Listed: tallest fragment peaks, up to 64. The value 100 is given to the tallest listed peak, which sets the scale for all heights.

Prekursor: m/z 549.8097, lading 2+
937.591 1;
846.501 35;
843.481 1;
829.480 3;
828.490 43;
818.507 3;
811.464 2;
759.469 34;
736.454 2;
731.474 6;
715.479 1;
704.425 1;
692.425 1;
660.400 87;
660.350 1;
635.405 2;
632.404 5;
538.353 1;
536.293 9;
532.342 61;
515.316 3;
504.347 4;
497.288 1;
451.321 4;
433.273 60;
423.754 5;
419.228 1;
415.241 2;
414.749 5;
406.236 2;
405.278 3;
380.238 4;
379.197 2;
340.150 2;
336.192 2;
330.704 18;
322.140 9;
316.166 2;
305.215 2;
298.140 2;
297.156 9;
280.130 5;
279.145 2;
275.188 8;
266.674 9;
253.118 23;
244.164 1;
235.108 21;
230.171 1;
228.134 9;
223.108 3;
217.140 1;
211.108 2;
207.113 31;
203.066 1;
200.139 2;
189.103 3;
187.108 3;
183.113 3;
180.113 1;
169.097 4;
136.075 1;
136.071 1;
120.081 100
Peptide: [TMTpro]-QVQVSFS, firm
PTMs: a TMTpro tag on the N-terminus; Precursor error: +0.6 ppm; Explained intensity: 77%; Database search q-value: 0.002; Taxon: Mus musculus; Observed mass: 1097.605 Da; Termini: one end was not made by the enzyme; Stretches of unproven order: F6-S7
Peak annotations: 253.12: y2, 340.15: y3, 433.27: b1, 532.34: b2, 660.40: b3, 759.47: b4, 846.50: b5, 235.11: y2-18, 322.14: y3-18, 515.32: b2-17, 828.49: b5-18, 829.48: b5-17, 405.28: a1, 504.35: a2, 632.40: a3, 731.47: a4, 818.51: a5, 169.10: int. VS-18, 187.11: int. VS, 200.14: int. VQ-28, 228.13: int. VQ, 120.08: Imm-F, 305.22: cleaved tag

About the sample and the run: Taxonomy: Mus musculus. Conditions of this sample: extract: streptavidin-enriched biotinylated proteins; fraction: fraction 6. Proteins were subjected to digestion with trypsin. How were the ions fragmented? By HCD.